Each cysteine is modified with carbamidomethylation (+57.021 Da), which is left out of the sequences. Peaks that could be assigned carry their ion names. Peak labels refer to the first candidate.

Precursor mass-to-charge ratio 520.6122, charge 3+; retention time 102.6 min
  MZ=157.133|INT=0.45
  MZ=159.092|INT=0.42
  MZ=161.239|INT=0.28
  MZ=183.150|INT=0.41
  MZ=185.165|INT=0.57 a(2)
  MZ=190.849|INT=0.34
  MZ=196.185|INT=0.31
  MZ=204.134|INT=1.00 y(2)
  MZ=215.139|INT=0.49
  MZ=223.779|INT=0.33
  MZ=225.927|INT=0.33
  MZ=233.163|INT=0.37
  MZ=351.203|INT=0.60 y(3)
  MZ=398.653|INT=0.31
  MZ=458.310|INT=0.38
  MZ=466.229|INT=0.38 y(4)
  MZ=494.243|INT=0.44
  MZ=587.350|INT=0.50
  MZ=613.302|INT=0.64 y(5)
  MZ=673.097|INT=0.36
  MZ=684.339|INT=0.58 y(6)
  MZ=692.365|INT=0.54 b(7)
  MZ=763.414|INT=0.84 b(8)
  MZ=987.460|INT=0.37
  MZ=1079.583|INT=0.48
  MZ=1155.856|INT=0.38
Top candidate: LVVHAGDALAFDFGK
Confidence in the match: confident
Other possibilities: n/a
Chemical formula: C73H110N18O20
Mass error: +0.3 ppm
Share of listed intensity explained: 43%
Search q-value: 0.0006
From protein: Ribosomal RNA small subunit methyltransferase A (rsmA, Q1LRA1)
Position in protein: 83-97

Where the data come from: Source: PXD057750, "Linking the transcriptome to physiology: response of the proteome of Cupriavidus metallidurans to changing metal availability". The specimen is from Cupriavidus metallidurans CH34. Sample conditions: medium: Tris-buffered mineral salt medium with sodium gluconate. Proteolytic enzyme: trypsin. These are HCD spectra acquired on Orbitrap Exploris 480.